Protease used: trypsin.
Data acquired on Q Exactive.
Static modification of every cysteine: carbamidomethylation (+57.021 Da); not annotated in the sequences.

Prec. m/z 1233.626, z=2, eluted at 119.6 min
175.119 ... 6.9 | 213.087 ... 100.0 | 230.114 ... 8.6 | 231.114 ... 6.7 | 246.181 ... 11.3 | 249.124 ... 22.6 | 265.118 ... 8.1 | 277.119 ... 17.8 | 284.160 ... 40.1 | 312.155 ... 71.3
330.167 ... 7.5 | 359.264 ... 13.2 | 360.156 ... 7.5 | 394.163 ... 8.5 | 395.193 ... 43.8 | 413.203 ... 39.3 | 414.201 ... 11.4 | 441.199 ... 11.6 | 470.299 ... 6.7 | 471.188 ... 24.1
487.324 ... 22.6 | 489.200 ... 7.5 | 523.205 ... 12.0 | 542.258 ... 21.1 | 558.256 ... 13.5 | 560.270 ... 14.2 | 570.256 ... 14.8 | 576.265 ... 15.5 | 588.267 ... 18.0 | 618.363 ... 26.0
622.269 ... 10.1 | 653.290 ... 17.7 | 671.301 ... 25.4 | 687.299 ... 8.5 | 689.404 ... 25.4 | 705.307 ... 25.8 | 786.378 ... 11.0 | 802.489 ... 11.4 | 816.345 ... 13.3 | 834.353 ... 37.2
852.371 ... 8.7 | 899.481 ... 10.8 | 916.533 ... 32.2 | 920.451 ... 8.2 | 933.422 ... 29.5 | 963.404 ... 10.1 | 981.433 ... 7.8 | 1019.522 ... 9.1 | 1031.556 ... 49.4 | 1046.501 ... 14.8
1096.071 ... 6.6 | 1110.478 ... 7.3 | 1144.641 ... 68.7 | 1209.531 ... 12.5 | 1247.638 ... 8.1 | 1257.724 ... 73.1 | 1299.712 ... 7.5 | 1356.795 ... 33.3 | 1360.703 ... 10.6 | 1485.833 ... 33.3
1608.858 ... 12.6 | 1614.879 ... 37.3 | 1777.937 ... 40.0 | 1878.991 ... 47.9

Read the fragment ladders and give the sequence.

Given a precursor m/z of 1233.626 and a charge of 2+, the neutral mass equals 2465.237 Da.

y ions read from the C-terminal end; the starting point is water plus a proton (19.018):
y2 246.181: +227.163 = a gap that may be K + V (this step gives no order)
y3 359.264: +113.083 = L/I
y4 487.324: +128.060 = Q
y5 618.363: +131.039 = M
y6 689.404: +71.041 = A
y7 802.489: +113.085 = L/I
y8 916.533: +114.044 = N
y9 1031.556: +115.023 = D
y10 1144.641: +113.085 = L/I
y11 1257.724: +113.083 = L/I
y12 1356.795: +99.071 = V
y13 1485.833: +129.038 = E
y14 1614.879: +129.046 = E
y15 1777.937: +163.058 = Y
y16 1878.991: +101.054 = T
Last y ion to MH+: 587.25 = an unread stretch

For the b series, read from the N-terminus and start from a proton (1.007):
b2 277.119: +276.112 = a gap that may be E + F (this step gives no order)
b4 489.200: +212.081 = a gap that may be D + P (this step gives no order)
b5 588.267: +99.067 = V
b7 852.371: +264.104 = a gap that may be T + Y (this step gives no order)
b8 981.433: +129.062 = E
b9 1110.478: +129.045 = E
b10 1209.531: +99.053 = V

What the steps support is <276.112><212.081>VTYEEVLLDNLAMQL<227.163>; they leave the rest open. L stands for leucine or isoleucine, which have the same mass.

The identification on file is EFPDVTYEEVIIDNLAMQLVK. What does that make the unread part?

276.112 Da is EF, whose residues add up to 276.111.
212.081 Da is PD, whose residues add up to 212.080.
227.163 Da is VK, whose residues add up to 227.163.
Its calculated mass is 2465.240 Da, and the precursor gives 2465.237.

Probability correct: 99%
Peak identities: 246.18 y2+; 359.26 y3+; 487.32 y4+; 618.36 y5+; 689.40 y6+; 802.49 y7+; 916.53 y8+; 1031.56 y9+; 1144.64 y10+; 1257.72 y11+; 1356.80 y12+; 1485.83 y13+; 1614.88 y14+; 1777.94 y15+; 1878.99 y16+; 277.12 b2+; 489.20 b4+; 588.27 b5+; 852.37 b7+; 981.43 b8+; 1110.48 b9+; 1209.53 b10+; 470.30 y4-NH3+; 471.19 b4-H2O+; 570.26 b5-H2O+; 671.30 b6-H2O+; 963.40 b8-H2O+; 249.12 a2+; 560.27 a5+; 213.09 internal PD; 265.12 internal TY; 312.16 internal PDV; 360.16 internal FPD; 394.16 internal TYE; 413.20 internal PDVT; 414.20 internal DNLA; 523.21 internal TYEE; 576.27 internal PDVTY; 705.31 internal PDVTYE